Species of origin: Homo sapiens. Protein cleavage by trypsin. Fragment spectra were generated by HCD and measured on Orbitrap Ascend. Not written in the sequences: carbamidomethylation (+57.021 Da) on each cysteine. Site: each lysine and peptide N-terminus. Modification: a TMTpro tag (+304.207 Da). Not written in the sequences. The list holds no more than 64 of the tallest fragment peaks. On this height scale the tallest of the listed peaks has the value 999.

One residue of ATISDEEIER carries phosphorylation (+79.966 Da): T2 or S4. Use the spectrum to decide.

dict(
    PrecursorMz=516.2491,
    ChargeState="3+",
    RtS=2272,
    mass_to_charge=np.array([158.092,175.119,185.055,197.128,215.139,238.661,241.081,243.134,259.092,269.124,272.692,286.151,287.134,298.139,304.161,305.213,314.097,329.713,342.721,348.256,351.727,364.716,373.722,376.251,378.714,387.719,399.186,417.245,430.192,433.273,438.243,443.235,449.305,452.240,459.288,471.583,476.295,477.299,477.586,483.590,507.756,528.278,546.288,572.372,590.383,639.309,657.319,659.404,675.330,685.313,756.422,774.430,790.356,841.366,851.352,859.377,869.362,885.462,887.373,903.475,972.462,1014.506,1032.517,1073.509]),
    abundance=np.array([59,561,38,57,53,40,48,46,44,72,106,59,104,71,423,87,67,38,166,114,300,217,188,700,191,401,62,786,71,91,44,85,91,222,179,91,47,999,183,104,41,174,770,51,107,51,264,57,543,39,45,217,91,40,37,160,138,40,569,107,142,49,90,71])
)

The modification lies on S4, hence ATIS[Phospho]DEEIER. The site that agrees with b2 at 477.299 and b3 at 590.383 is S4 and not T2.

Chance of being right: 0.99
Ion assignments:
477.299  b2
417.245  y3
546.288  y4
376.251  b1
175.119  y1
675.330  y5
304.161  y2
657.319  y5-H2O
774.430  b5-H3PO4
459.288  b2-H2O
528.278  y4-H2O
859.377  y7-H3PO4
972.462  y8-H3PO4
348.256  a1
903.475  b6-H3PO4
590.383  b3
287.134  y2-NH3
483.590  parent-H3PO4+++
790.356  y6
449.305  a2
1032.517  b7-H3PO4
305.213  tag ion
430.192  y7-H3PO4++
1073.509  y9-H3PO4
158.092  y1-NH3
286.151  y2-H2O
197.128  internal TI-H2O
659.404  b4-H3PO4
215.139  internal TI
572.372  b3-H2O
241.081  internal EE-H2O
243.134  internal EI
259.092  internal EE